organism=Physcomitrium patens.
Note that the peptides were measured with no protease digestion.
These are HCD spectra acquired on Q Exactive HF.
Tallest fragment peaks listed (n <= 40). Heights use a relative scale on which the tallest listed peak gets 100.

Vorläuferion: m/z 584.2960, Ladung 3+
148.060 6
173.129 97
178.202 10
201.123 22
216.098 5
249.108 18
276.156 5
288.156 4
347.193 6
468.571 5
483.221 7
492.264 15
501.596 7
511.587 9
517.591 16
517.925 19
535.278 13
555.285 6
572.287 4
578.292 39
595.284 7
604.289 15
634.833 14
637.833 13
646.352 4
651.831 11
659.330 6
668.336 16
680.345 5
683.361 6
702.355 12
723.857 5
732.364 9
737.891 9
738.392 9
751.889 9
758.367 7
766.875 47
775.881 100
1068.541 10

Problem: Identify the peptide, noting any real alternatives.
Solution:
  SISQKPRVEENPHTE - 0.99

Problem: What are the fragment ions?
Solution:
148.060 → y1+ +E
249.108 → y2+ +T
483.221 → y4+ +PH
604.289 → y10++
668.336 → y11++ +K
732.364 → y12++ +Q
775.881 → y13++ +S
517.591 → y13+++
555.285 → y14+++ +I
201.123 → b2+ +SI
288.156 → b3+ +S
634.833 → b11++
683.361 → b12++ +P
751.889 → b13++ +H
595.284 → y10-H2O++
659.330 → y11-H2O++
723.857 → y12-NH3++
766.875 → y13-H2O++
173.129 → a2+
578.292 → prec-H2O+++
216.098 → int(SQ)
517.925 → y13+++ M+1